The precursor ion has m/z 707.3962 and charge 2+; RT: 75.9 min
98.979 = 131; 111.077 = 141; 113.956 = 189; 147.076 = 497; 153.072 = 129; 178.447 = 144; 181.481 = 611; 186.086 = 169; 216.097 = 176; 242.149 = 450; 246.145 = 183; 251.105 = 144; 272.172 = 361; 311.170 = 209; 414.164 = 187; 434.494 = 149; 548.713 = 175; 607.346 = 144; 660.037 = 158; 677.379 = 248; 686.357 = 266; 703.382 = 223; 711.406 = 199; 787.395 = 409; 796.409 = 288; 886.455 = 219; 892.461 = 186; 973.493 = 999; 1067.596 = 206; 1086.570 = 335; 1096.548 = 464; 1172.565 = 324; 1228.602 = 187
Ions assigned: 147.076 [y_1], 242.149 [b_2], 686.357 [b_6-17], 703.382 [b_6], 1067.596 [b_10], 711.406 [y_7], 246.145 [y_2]
Plausible peptides: {"IQLPHNPGPITVQ": "high"}
Mods: none
Formula: C64H104N18O18
Monoisotopic mass: 1412.7776 Da
Error: +0.2 ppm
Organism: Homo sapiens
Precursor neutral mass: 1412.778 Da
Stretches of unproven order: I1-Q2, L3-N6, P7-I10

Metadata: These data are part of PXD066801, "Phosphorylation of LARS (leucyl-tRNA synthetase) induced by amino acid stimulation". Sample: Homo sapiens. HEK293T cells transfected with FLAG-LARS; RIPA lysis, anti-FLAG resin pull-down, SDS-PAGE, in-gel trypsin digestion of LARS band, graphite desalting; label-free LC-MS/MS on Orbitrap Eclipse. Conditions of this sample: strain: HEK293T; material: cells; genotype: overexpression of FLAG-tagged LARS; extract: anti-FLAG affinity purification, in-gel digest of LARS band. The peptides result from digestion with trypsin. MS instrument: Orbitrap Eclipse.